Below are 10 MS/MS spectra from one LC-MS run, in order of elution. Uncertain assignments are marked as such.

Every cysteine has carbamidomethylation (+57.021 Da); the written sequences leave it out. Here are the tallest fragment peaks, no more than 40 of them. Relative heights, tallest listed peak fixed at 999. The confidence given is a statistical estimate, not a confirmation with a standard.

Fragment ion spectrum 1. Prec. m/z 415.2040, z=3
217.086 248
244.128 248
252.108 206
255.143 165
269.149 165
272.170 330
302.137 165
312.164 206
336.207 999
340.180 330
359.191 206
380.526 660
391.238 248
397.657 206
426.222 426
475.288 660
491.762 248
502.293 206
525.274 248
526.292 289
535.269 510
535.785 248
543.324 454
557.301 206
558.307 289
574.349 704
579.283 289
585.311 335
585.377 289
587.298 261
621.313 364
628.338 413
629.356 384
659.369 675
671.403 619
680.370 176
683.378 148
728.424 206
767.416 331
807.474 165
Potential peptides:
- SSSTNSHSALPR (0.85)
Mass error: -4.1 ppm
Assignments:
ion	m/z
y10++	535.269
y5	543.324
y7	767.416
y2	272.170
y5-NH3	526.292
y9++	491.762
y2-NH3	255.143

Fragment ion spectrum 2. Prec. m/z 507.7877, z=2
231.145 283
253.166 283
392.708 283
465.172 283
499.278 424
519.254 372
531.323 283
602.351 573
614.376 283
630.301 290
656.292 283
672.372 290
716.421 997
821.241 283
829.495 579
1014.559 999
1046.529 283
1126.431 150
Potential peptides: no reliable match

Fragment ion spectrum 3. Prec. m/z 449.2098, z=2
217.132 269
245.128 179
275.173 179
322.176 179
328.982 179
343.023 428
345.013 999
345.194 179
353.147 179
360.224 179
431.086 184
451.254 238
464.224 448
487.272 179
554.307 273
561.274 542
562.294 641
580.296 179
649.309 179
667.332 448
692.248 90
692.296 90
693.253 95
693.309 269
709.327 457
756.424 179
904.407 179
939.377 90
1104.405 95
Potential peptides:
- STM[Oxidation]TWQK (0.65)
Assignments:
ion	m/z
y4	562.294
y5	709.327
y2	275.173
y5-NH3	692.296

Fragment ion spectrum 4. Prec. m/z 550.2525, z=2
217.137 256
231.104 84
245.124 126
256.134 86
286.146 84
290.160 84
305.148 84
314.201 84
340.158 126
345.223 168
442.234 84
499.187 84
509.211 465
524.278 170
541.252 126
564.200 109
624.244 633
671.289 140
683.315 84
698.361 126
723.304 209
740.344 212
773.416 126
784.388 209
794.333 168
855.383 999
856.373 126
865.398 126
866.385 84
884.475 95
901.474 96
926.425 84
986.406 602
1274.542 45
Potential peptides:
- IMDTDTFEK (0.85)
Mass error: +0.1 ppm
Assignments:
ion	m/z
y7	855.383
y8	986.406
a2	217.137
y6	740.344
y4	524.278
precursor-H2O++	541.252

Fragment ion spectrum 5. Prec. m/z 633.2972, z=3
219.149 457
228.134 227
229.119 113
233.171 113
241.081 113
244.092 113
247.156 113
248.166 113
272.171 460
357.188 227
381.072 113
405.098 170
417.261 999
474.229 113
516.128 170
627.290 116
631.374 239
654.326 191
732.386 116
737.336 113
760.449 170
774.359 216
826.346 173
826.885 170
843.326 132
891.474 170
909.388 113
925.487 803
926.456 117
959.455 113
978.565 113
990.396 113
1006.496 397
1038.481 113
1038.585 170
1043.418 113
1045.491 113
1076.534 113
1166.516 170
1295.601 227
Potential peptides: none found

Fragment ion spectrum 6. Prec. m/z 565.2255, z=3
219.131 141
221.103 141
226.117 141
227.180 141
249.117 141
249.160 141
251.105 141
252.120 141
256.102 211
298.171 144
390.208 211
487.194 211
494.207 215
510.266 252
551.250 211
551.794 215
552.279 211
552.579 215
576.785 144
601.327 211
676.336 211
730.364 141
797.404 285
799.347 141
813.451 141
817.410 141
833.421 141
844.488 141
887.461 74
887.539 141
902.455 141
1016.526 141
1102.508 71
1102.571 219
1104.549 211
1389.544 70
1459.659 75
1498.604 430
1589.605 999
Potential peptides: unassigned

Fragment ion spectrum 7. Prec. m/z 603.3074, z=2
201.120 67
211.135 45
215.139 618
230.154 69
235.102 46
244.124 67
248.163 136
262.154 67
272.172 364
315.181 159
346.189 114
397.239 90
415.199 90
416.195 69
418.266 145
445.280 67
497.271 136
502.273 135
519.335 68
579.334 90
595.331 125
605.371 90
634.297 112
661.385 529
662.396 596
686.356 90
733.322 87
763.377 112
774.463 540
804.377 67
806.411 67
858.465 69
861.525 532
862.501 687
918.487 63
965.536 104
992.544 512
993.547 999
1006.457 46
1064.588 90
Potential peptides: not identified

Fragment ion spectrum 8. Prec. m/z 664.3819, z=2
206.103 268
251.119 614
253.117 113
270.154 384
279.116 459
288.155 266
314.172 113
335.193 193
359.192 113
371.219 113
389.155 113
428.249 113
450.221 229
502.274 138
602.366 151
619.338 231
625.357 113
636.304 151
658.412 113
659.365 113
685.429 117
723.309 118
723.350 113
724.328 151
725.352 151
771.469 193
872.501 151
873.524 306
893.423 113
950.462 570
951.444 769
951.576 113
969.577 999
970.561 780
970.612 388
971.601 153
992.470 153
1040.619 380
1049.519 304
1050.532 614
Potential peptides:
- SSLAPTLEILQR (0.55)
Assignments:
ion	m/z
y8	969.577
y9	1040.619
b3	288.155
y6	771.469
b4	359.192
y7-NH3++	428.249
y8-H2O	951.576

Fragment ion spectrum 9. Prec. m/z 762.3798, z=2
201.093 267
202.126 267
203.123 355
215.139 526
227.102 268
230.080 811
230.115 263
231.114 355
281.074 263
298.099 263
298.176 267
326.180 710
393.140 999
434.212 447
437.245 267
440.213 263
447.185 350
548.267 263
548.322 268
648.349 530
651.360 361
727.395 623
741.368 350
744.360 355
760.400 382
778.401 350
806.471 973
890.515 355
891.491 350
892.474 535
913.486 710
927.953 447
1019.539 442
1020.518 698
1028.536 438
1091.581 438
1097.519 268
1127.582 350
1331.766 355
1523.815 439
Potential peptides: no confident match

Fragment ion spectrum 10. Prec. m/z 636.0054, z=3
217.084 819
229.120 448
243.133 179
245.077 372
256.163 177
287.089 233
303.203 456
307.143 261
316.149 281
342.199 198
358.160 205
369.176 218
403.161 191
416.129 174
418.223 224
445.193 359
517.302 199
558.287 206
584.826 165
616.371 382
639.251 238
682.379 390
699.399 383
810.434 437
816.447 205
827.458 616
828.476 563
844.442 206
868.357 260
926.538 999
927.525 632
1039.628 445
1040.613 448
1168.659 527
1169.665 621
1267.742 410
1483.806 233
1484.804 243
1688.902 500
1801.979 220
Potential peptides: no peptide assigned

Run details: Organism: Oncorhynchus mykiss. The digest was prepared with trypsin. Data acquired on TripleTOF 5600.